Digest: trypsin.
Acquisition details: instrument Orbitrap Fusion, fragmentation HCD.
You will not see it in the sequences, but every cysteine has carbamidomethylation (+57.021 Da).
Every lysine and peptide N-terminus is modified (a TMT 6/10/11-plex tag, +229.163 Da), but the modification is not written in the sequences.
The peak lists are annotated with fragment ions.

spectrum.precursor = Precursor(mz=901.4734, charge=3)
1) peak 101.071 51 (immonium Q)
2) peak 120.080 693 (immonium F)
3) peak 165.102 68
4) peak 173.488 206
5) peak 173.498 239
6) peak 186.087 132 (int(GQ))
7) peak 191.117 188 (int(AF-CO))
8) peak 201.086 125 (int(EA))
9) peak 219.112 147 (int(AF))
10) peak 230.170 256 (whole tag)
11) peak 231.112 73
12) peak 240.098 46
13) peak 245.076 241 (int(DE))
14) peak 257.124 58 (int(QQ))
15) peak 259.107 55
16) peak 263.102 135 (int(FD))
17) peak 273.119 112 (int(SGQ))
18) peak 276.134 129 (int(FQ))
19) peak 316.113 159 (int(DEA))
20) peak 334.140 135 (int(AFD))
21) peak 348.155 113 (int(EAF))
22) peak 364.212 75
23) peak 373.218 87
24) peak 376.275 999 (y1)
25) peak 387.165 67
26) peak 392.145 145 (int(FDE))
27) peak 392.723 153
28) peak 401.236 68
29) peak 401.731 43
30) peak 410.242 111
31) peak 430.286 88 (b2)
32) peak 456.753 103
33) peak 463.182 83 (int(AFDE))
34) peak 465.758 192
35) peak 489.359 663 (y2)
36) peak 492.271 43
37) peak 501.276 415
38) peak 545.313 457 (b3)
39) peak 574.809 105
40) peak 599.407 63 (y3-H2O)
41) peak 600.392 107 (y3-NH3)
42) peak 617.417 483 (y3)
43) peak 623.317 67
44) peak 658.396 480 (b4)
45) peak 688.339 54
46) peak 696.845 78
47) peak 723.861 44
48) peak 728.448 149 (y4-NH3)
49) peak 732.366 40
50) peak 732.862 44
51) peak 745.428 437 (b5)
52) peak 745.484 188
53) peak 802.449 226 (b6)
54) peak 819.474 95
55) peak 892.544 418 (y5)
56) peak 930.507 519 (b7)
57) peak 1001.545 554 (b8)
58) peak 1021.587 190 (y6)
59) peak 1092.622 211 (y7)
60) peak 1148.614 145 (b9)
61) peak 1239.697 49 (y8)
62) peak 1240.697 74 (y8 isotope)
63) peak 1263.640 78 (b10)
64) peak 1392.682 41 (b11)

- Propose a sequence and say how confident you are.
  SLDLSGQAFDEAFAEFQQLK - very high, 99%

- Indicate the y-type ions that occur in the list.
  y1, y2, y3, y5, y6, y7 and y8.

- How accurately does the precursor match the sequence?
  Calculated m/z: 901.4741; error: -0.8 ppm.

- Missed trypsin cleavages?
  Count: 0.

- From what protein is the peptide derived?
  Myomesin 2 (MYOM2, A0A8D1E6J6), residues 1337 to 1356; it is shared, with other genes numbering 1.